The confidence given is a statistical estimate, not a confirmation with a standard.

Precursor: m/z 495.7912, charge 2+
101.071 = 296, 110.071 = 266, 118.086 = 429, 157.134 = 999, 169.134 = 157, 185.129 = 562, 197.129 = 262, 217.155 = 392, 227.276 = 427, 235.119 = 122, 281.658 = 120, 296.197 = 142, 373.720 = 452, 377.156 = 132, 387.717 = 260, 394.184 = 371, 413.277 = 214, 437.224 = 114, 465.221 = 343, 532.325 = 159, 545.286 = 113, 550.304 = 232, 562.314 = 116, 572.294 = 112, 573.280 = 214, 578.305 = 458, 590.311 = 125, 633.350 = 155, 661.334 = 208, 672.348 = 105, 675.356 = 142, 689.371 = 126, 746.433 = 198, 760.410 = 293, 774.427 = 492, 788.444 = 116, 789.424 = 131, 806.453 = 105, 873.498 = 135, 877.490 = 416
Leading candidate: LAQQHPVVV - firm
Mods: none
Calculated monoisotopic mass: 989.5658 Da
Precursor neutral mass: 989.568 Da
Residues whose order the peaks leave open: Q3-H5
Marked peaks:
118.09 y1
217.16 y2
413.28 y4
806.45 y7
877.49 y8
185.13 b2
578.31 b5
675.36 b6
774.43 b7
387.72 b7++
873.50 b8
789.42 y7-NH3
157.13 a2
746.43 a7
169.13 PV-CO internal
197.13 PV internal
235.12 HP internal
296.20 PVV internal
394.18 QQH internal
465.22 AQQH internal
101.07 imm(Q)
110.07 imm(H)

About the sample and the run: Digestion protease: trypsin. Fragmentation technique: HCD.